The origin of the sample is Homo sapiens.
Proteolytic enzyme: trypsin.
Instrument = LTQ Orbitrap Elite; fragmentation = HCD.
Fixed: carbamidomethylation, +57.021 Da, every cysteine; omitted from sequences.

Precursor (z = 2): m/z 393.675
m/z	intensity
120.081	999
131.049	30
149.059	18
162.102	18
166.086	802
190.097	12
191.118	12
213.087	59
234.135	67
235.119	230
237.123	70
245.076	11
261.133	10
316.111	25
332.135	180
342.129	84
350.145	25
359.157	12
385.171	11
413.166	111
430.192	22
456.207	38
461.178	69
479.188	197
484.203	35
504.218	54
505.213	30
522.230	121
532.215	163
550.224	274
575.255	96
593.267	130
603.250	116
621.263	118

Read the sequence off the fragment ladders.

Given a precursor m/z of 393.675 and a charge of 2+, the neutral mass equals 785.335 Da.

b ions read from the N-terminal end; the starting point is a proton (1.007):
b2 235.119: +234.112 = tentatively A + Y, or F + S, or H + P, order unknown
b3 350.145: +115.026 = D
b4 479.188: +129.043 = E
b5 550.224: +71.036 = A
b6 621.263: +71.039 = A
Delta mass, final b ion to full peptide (MH+ minus water): 147.07 = F

Reading, N- to C-terminus: <gap 234.112>DEAAF (unresolved stretches are given as masses).

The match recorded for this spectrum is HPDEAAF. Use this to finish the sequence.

234.112: HP, 234.112 by calculation
The whole peptide comes to 785.334 Da, against 785.335 measured.

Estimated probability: 98%
Fragment ions: 166.086: y1 +F | 237.123: y2 +A | 235.119: b2 +HP | 350.145: b3 +D | 479.188: b4 +E | 550.224: b5 +A | 621.263: b6 +A | 332.135: b3-H2O | 461.178: b4-H2O | 532.215: b5-H2O | 603.250: b6-H2O | 522.230: a5 | 593.267: a6 | 213.087: internal PD | 245.076: internal DE | 316.111: internal DEA | 342.129: internal PDE | 413.166: internal PDEA | 484.203: internal PDEAA | 120.081: imm. F